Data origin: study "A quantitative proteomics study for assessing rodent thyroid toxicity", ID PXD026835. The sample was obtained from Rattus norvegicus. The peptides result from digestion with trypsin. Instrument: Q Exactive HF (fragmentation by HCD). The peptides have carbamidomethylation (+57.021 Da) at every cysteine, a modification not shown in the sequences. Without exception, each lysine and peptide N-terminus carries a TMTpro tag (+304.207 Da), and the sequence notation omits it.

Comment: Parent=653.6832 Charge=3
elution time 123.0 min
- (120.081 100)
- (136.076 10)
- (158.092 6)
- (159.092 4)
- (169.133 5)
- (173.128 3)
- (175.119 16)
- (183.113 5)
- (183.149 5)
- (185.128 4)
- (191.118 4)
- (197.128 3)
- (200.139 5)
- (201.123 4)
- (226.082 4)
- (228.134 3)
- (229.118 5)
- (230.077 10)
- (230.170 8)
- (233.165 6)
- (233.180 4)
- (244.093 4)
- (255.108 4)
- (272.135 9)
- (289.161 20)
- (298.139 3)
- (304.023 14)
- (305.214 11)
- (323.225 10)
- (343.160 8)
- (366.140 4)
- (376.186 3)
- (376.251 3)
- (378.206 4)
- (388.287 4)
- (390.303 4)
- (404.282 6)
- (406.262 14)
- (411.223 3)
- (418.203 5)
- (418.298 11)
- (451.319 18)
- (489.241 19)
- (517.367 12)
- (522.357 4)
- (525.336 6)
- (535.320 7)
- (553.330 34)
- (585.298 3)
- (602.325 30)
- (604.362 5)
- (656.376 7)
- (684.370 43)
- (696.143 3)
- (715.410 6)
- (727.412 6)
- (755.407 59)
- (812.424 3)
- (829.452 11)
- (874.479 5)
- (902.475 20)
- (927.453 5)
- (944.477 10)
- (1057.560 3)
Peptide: TFMAFLDNLLAENR, 99%
Modified residues: only the fixed ones
Chemical formula: C82[13C]7H140N20[15N]2O25S
Theoretical neutral mass: 1958.0256 Da
Precursor error: +1.1 ppm
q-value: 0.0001
Observed mass: 1958.028 Da
Order not fixed by the main ion series: none
What each peak is:
- 175.119: y1+
- 289.161: y2+
- 418.203: y3+
- 489.241: y4+
- 602.325: y5+
- 715.410: y6+
- 829.452: y7+
- 944.477: y8+
- 1057.560: y9+
- 406.262: b1+
- 553.330: b2+
- 684.370: b3+
- 755.407: b4+
- 902.475: b5+
- 158.092: y1-NH3+
- 272.135: y2-NH3+
- 585.298: y5-NH3+
- 812.424: y7-NH3+
- 927.453: y8-NH3+
- 535.320: b2-H2O+
- 525.336: a2+
- 656.376: a3+
- 727.412: a4+
- 874.479: a5+
- 185.128: int LA
- 200.139: int NL-CO
- 201.123: int LD-CO
- 226.082: int EN-H2O
- 228.134: int NL
- 229.118: int LD
- 230.077: int DN
- 244.093: int EN
- 343.160: int LDN
- 376.186: int FLD
- 120.081: immonium F
- 305.214: cleaved tag